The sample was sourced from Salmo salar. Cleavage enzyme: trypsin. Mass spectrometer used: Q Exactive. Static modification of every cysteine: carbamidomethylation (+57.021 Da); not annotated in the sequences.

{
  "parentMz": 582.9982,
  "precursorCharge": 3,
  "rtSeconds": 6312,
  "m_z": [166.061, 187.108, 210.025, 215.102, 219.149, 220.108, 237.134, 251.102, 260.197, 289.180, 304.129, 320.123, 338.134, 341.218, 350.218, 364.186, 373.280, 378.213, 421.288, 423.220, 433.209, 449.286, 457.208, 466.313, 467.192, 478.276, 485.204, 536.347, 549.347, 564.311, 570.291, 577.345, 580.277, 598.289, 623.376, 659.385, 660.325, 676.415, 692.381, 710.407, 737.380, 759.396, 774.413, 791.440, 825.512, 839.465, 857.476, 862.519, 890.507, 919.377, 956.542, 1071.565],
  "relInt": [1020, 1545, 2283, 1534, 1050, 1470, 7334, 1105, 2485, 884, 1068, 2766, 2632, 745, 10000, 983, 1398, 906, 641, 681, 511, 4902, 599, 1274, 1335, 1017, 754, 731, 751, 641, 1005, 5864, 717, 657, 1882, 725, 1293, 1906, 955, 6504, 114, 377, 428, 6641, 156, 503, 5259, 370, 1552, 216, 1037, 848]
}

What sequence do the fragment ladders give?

For precursor m/z 582.9982 and charge 3+: neutral mass 1745.973 Da.

y series, C-terminal end first, starting from the mass of water plus a proton (19.018):
y2 260.197: +241.179 = a gap (could be K + L/I, in either order)
y3 373.280: +113.083 = L/I
y4 536.347: +163.067 = Y
y5 623.376: +87.029 = S
y6 710.407: +87.031 = S
y7 857.476: +147.069 = F
y8 956.542: +99.066 = V
y9 1071.565: +115.023 = D
Last y -> MH+ (whole peptide): 675.42 = a gap, left open

Stepping through the b ions from the N-terminus, beginning from a proton (1.007):
b2 237.134: +236.127 = a gap (could be H + V, in either order)
b3 350.218: +113.084 = L/I
b4 449.286: +99.068 = V
b5 577.345: +128.059 = Q
b6 676.415: +99.070 = V
b7 791.440: +115.025 = D
b8 890.507: +99.067 = V

Reading, N- to C-terminus: [gap 236.127]LVQVDVFSSYL[gap 241.179] (unresolved stretches are given as masses). L = Leu or Ile.

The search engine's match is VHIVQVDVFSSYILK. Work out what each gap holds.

236.127 = VH (calculated 236.127)
241.179 = LK (calculated 241.179)
The whole peptide comes to 1745.972 Da, against 1745.973 measured.

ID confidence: 99%
Matched peaks:
- 187.11: int(VD-CO)
- 215.10: int(VD)
- 237.13: b2
- 251.10: int(SY)
- 260.20: y2
- 320.12: int(SSY-H2O)
- 338.13: int(SSY)
- 341.22: int(IVQ)
- 350.22: b3
- 364.19: int(SYI)
- 373.28: y3
- 421.29: a4
- 449.29: b4
- 478.28: int(HIVQ)
- 485.20: int(FSSY)
- 536.35: y4
- 549.35: a5
- 577.35: b5
- 623.38: y5
- 659.39: b6-NH3
- 676.42: b6
- 710.41: y6
- 774.41: b7-NH3
- 791.44: b7
- 839.47: y7-H2O
- 857.48: y7
- 862.52: a8
- 890.51: b8
- 956.54: y8
- 1071.57: y9